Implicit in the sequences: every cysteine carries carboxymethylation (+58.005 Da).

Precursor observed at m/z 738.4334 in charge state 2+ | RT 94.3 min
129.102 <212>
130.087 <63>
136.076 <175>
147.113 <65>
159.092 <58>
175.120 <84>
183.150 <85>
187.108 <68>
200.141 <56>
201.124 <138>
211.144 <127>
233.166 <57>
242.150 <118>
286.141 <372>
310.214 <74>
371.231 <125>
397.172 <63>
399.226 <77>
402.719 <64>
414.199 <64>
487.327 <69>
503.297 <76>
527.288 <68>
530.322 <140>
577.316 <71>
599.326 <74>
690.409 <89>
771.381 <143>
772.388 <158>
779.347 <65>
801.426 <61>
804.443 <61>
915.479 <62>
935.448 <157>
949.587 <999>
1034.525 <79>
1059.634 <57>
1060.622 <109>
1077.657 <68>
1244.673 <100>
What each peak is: y_1-18 = 129.102 | y_1-17 = 130.087 | y_1 = 147.113 | b_3 = 286.141 | a_4 = 371.231 | b_4 = 399.226 | internal GDLQ = 414.199 | y_4 = 487.327 | b_5 = 527.288 | internal P[+15.9949]HIVN = 577.316 | y_8 = 949.587 | y_9-17 = 1060.622 | y_9 = 1077.657
Proposed peptide: IGDLQP[+15.9949]HIVNLLK [long shot, 30%] or IGDLQPH[+15.9949]IVNLLK [long shot, 10%] or something else [toss-up, 60%]
Positional isomers that this scan does not fully resolve.
Observed mass: 1474.852 Da

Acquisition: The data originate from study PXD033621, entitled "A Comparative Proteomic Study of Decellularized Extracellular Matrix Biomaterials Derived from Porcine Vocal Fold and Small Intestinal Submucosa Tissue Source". Species: Sus scrofa. Recorded for this sample: material: vocal fold; treatment: decellularized. Protease for the digest: trypsin. MS/MS acquired on Orbitrap Fusion.